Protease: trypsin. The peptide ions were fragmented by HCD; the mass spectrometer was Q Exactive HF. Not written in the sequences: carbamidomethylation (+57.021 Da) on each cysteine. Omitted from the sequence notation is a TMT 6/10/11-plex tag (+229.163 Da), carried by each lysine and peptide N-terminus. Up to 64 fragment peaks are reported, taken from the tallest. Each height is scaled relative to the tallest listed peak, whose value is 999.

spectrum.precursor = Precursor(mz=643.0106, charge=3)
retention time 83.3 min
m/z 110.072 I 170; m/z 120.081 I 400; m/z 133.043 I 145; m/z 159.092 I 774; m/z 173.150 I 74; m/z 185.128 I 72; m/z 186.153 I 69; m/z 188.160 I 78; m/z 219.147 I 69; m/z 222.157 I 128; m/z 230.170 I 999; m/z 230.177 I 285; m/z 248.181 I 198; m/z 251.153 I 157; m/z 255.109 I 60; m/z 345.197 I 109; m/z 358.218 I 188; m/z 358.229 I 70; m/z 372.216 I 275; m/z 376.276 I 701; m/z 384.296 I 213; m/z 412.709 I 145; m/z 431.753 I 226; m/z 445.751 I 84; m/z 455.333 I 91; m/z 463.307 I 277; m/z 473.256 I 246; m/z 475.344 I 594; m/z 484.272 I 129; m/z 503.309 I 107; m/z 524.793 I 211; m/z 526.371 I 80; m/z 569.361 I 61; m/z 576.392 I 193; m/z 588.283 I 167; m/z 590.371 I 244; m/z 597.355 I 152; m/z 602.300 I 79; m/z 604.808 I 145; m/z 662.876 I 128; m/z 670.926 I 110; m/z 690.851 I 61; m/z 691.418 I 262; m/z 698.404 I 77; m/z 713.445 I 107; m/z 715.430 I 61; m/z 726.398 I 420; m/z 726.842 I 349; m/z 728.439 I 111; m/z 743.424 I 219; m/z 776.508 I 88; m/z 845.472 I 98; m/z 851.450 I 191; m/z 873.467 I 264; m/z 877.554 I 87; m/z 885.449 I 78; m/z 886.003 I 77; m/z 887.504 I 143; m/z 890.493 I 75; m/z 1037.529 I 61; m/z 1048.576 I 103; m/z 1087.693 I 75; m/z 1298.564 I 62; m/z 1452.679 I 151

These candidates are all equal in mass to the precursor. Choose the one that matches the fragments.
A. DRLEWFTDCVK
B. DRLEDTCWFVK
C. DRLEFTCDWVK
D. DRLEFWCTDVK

Candidate D.

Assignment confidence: very high, 99%
Peaks accounted for: 120.08 imm. F; 133.04 imm. C(cam); 159.09 imm. W; 230.17 intact tag; 251.15 b2^2+; 345.20 b1; 372.22 b4^2+; 376.28 y1; 445.75 b5^2+; 475.34 y2; 484.27 b2-NH3; 590.37 y3; 597.36 b3-NH3; 691.42 y4; 715.43 a4; 726.40 b4-NH3; 726.84 b9^2+; 743.42 b4; 851.45 y5; 873.47 b5-NH3; 890.49 b5; 1037.53 y6; 1452.68 b9